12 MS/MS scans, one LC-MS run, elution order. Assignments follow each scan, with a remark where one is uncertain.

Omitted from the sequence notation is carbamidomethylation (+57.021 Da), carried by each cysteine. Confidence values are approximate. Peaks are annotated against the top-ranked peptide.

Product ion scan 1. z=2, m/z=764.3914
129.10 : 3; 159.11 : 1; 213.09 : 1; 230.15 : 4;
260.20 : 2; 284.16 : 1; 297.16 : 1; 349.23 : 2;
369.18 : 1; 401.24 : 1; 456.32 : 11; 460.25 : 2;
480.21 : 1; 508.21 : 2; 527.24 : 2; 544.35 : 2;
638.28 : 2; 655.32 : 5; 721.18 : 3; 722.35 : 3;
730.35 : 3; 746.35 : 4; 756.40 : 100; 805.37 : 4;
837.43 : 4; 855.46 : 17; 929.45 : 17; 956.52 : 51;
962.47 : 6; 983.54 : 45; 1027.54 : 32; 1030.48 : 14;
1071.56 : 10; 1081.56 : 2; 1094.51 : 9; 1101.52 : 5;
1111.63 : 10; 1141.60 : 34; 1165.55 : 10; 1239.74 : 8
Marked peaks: a2 (129.10); a3 (230.15); int PAQ (297.16); b4-H2O (369.18); y4 (460.25); b7-H2O (655.32); y7 (756.40); y8 (855.46); y9 (956.52); y10 (1027.54); y11 (1141.60)
Proposed peptide: VGTENATVPAQVGER, probability 0.90
Another precursor seems to contribute: SVTKKPDLSDPVLK (2+, m/z 763.94): y2 (260.20); y4 (456.32); y9 (983.54); b10 (1071.56); y10 (1111.63)

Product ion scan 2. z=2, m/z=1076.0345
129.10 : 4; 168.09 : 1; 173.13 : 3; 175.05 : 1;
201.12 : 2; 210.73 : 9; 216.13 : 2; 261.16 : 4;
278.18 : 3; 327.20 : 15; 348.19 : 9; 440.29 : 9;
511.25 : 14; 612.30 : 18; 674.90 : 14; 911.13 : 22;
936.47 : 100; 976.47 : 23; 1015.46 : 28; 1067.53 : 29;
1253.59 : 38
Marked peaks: y1-H2O (129.10); a2 (173.13); b2 (201.12); y2 (261.16); int PTK (327.20); y3 (348.19); int PTKL (440.29); y4 (511.25); y5 (612.30); y8 (936.47); y9 (1067.53); y11 (1253.59)
Proposed peptide: TVPTKLEEGEMPLNTYSNK, probability 0.90

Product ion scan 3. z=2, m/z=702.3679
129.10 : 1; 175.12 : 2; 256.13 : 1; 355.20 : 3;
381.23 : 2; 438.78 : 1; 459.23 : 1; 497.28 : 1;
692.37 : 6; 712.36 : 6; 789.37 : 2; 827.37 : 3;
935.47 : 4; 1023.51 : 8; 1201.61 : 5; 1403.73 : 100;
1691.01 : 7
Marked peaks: y1 (175.12); b3 (381.23); b6 (692.37); y6 (712.36); y7 (827.37); b9-H2O (935.47); y9 (1023.51); parent (1403.73)
Proposed peptide: [-17.0265]-QLRPVDSSSLYR, probability 0.90

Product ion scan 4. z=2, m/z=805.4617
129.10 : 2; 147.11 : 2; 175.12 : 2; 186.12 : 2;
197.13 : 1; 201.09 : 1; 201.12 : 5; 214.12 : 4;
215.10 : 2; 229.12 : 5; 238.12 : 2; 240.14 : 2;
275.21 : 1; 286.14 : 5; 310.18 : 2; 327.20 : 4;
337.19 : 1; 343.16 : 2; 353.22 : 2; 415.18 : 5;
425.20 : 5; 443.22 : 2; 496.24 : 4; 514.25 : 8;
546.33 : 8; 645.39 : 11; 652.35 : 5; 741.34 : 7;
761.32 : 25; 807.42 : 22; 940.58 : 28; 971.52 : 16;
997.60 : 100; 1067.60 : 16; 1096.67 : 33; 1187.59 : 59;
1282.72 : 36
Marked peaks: y1-H2O (129.10); y1 (147.11); int PV (197.13); int EA (201.09); a2 (201.12); int VD (215.10); b2 (229.12); y2 (275.21); int VDA (286.14); b3-H2O (310.18); int DAVG (343.16); int VGPV (353.22); b4-H2O (425.20); b4 (443.22); b5-H2O (496.24); b5 (514.25); y5 (546.33); y6 (645.39); y9 (940.58); y10 (997.60); y11 (1096.67); y13 (1282.72)
Proposed peptide: EVVDAVGPVVVEAAKK, probability 0.99

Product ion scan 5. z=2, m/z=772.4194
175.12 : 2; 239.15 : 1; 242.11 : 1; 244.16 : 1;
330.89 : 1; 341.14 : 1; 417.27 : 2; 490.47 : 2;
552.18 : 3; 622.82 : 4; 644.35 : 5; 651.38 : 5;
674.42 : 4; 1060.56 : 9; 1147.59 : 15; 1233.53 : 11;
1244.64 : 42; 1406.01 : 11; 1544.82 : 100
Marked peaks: y1 (175.12); y12^2 (622.82); y6 (674.42); y10 (1060.56); y11 (1147.59); y12 (1244.64)
Proposed peptide: VSLPSAEADVLTVSR, probability 0.90

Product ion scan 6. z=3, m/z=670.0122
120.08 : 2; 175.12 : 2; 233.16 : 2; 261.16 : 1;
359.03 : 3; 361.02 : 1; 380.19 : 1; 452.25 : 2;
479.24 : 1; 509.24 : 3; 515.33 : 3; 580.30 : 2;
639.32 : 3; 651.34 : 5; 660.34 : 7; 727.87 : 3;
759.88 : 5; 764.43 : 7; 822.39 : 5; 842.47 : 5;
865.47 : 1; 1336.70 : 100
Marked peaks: immonium F (120.08); a2 (233.16); b2 (261.16); y4 (452.25); y5 (580.30); y6 (651.34); y14^2 (759.88); y7 (764.43)
Proposed peptide: LFASAPGPQEM[+15.9949]VLAQSFAK, probability 0.90

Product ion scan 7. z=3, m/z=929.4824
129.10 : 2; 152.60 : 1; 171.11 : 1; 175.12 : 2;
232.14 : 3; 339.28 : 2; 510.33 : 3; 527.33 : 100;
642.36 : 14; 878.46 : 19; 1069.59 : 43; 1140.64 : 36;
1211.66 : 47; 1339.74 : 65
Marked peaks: a2 (171.11); y1 (175.12); y2 (232.14); y5 (527.33); y6 (642.36); y10 (1069.59); y11 (1140.64); y12 (1211.66); y13 (1339.74)
Proposed peptide: TPTLQEYGTNLTQQAAEGKLDPVVGR, probability 0.90

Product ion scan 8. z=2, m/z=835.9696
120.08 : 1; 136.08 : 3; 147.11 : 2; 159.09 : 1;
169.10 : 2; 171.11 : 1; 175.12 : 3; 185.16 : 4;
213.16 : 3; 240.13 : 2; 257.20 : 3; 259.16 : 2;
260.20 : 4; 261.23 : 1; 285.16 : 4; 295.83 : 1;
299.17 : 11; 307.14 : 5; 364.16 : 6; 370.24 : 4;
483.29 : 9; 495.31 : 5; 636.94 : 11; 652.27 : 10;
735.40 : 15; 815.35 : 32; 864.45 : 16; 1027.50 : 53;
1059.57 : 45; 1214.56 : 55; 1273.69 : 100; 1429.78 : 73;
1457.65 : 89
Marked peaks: y1 (147.11); y2 (260.20); int QGV (285.16); b3 (299.17); y9 (1059.57); y11 (1273.69); y13 (1429.78)
Proposed peptide: LQGVLTSNEVQEILK, probability 0.90

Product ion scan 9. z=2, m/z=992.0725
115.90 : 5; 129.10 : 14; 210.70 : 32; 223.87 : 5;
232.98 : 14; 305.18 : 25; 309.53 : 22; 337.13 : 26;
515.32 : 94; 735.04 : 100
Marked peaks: y1-H2O (129.10); y3 (305.18); y5 (515.32)
Proposed peptide: KVEDKEILDLLATPISAK, probability 0.60

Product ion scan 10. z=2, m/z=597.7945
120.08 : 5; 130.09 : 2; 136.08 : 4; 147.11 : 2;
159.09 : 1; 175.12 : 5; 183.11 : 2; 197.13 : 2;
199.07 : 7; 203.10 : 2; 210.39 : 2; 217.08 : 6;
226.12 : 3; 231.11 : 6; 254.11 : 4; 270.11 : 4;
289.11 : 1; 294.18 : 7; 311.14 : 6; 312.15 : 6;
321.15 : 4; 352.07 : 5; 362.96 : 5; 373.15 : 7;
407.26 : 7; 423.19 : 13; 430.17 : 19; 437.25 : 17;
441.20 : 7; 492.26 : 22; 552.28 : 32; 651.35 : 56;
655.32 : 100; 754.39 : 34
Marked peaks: immonium Y (136.08); y1 (175.12); a2 (197.13); int SE-H2O (199.07); int SE (217.08); b3 (312.15); b4-H2O (423.19); b4 (441.20); y4 (492.26); y5 (655.32); y6 (754.39)
Proposed peptide: [-17.0265]-QLSEVYSVMR, probability 0.99

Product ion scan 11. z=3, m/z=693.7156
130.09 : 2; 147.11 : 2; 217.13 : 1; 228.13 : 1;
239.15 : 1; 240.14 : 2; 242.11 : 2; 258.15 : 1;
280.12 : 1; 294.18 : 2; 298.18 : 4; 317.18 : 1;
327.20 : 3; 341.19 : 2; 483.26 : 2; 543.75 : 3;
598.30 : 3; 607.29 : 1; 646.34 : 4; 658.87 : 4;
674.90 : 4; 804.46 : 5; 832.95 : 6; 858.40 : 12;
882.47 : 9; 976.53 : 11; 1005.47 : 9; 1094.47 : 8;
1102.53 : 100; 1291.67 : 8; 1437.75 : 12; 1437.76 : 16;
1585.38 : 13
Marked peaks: y1-NH3 (130.09); y1 (147.11); b3-H2O (298.18); y15^2 (832.95); y16^2 (882.47); y9 (976.53); y13 (1437.76)
Proposed peptide: TTLVNLFSNLEKESALATK, probability 0.90

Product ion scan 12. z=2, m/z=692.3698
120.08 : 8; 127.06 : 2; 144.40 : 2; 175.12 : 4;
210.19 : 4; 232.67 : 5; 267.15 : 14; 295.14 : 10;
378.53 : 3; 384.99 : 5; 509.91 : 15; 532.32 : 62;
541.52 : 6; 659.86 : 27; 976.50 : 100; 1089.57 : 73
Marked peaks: immonium F (120.08); y1 (175.12); a2 (267.15); b2 (295.14); y4 (532.32); y8 (976.50); y9 (1089.57)
Proposed peptide: FFLSLEDPLFR, probability 0.90

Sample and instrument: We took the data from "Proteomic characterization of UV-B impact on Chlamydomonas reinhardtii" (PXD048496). The sample was prepared from Chlamydomonas reinhardtii. The study examines how UV-B exposure changes the proteome of the green alga Chlamydomonas reinhardtii, with attention to photoprotection and light-harvesting complex proteins. Cells were exposed to UV-B or kept under a UV-B-blocking filter, both under dim white light, for 16 h, in three biological replicates each. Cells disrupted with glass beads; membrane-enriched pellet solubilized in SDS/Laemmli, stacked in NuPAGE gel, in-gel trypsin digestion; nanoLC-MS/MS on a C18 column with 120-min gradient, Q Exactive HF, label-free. Sample details: material: cells, membrane-enriched pellet; treatment: UV-B; time: 16 h; medium: High Salt Medium. Digestion of the proteins employed trypsin. MS/MS acquired on Q Exactive HF.